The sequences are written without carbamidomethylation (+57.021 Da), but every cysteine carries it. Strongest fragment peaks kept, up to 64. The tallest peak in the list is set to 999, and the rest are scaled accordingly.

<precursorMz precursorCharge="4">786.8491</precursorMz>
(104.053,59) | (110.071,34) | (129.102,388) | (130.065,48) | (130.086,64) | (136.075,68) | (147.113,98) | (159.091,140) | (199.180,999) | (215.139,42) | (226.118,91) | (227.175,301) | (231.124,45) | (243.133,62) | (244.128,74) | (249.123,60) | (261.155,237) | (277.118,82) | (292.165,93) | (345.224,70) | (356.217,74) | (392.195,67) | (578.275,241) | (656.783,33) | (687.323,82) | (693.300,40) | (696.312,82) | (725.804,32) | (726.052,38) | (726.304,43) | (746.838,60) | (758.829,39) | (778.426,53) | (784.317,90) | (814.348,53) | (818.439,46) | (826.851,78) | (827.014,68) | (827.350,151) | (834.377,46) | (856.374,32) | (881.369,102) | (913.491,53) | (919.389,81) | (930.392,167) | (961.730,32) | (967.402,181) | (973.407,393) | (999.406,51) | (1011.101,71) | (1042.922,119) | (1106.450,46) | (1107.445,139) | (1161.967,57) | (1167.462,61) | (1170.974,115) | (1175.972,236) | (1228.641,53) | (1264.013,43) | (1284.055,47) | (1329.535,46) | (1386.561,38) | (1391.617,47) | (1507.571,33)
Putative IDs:
* LIEFYKHESCGQCTPCREGVDWMNK (99%)
Modified residues: only the fixed ones; Chemical formula: C134H202N38O42S4; Calculated mass: 3143.3722 Da; Matched intensity: 78%; Cleavages seen: 16 of 24; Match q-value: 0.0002; Source protein: NADH dehydrogenase [ubiquinone] flavoprotein 1, mitochondrial (NDUFV1, P49821); Species: Homo sapiens; Residues the ladder does not order: G11-T14, P15-V20
Annotated peaks:
104.05	M immonium
110.07	H immonium
129.10	y(1)-H2O
130.09	y(1)-NH3
136.08	Y immonium
147.11	y(1)
159.09	W immonium
199.18	a(2)
215.14	int IE-CO
227.18	b(2)
243.13	int IE
244.13	y(2)-NH3
249.12	int EF-CO
261.16	y(2)
277.12	int EF
292.17	int YK
356.22	b(3)
392.20	y(3)
578.28	y(4)
693.30	y(5)
696.31	y(11)++
784.32	y(19)+++
827.01	y(20)+++
827.35	y(20)+++ 13C
856.37	b(21)+++
881.37	y(21)+++
913.49	b(7)-H2O
919.39	y(15)++
930.39	y(22)+++
973.41	y(23)+++
999.41	y(16)++
1011.10	y(24)+++
1042.92	y(17)++
1107.45	y(18)++
1167.46	y(19)-NH3++
1175.97	y(19)++
1284.06	b(21)++
1386.56	y(22)-NH3++
1391.62	y(11)

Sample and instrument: Sample from Homo sapiens. Sample details: material: right atrium biopsy; clinical group: mitral valve regurgitation; fraction: 3. Proteins were subjected to digestion with trypsin. MS2 spectra: HCD, acquired on Q Exactive.